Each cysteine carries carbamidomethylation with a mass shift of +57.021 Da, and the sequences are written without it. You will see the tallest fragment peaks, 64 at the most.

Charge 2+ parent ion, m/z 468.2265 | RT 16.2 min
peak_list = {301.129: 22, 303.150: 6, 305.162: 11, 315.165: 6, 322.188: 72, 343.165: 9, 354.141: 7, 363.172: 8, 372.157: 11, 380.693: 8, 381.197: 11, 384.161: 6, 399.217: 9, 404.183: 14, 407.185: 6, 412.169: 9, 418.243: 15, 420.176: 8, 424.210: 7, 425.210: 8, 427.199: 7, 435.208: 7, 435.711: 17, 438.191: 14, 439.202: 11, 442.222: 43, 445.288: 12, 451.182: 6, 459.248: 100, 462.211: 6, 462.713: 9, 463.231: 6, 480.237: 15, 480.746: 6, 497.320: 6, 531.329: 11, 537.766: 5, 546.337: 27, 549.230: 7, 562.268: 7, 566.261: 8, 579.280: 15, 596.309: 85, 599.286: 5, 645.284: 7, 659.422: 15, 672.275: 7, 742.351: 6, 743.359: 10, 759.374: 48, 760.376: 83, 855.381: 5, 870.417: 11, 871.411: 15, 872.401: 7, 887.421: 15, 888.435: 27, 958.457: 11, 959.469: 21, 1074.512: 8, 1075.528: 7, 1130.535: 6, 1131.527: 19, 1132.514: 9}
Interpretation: not identified
Observed mass: 934.438 Da

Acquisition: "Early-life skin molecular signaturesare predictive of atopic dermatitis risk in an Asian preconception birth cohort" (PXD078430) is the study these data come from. Species of origin: Homo sapiens. Digestion: trypsin. Spectra were acquired by HCD fragmentation; the instrument was Orbitrap Eclipse.